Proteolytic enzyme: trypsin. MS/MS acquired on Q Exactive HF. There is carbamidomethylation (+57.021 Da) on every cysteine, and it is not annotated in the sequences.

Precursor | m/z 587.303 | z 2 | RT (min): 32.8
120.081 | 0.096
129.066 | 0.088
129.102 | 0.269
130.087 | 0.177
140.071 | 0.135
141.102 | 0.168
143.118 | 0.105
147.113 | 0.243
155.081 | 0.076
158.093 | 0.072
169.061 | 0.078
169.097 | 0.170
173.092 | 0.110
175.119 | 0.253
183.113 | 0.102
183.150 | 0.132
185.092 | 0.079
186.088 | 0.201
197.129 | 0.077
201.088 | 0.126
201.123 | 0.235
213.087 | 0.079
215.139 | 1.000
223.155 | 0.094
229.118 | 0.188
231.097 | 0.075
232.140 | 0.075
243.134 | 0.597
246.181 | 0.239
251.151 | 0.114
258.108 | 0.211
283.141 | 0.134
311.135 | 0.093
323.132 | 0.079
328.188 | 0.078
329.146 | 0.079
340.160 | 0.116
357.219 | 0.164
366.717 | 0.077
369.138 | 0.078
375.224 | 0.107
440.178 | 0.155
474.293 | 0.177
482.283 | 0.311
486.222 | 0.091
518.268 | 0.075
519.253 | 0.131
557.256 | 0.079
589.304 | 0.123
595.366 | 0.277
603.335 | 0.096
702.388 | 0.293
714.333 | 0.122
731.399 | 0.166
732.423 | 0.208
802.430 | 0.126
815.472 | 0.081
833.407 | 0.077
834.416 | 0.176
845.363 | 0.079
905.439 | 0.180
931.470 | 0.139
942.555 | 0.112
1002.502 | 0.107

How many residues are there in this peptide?
It contains 11 residues.

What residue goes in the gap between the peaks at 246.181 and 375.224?
Observed 129.043, residue mass 129.043, matched to glutamate (E).

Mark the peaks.
147.113,y1 +K
246.181,y2 +V
375.224,y3 +E
474.293,y4 +V
603.335,y5 +E
731.399,y7 +GA
802.430,y8 +A
931.470,y9 +E
243.134,b2 +LE
129.102,y1-H2O
130.087,y1-NH3
215.139,a2
258.108,int. EAG
328.188,int. VEV
329.146,int. EAGA

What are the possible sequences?
LEEAGAEVEVK
Confidence in the match: firm

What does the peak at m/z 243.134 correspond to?
m/z 243.134 = b2; the first 2 residues (LE), charge 1+.

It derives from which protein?
Large ribosomal subunit protein bL12 (rplL, B4EYV0, Proteus mirabilis), residues 111 to 121.

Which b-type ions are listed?
b2.

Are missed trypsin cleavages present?
Zero missed sites.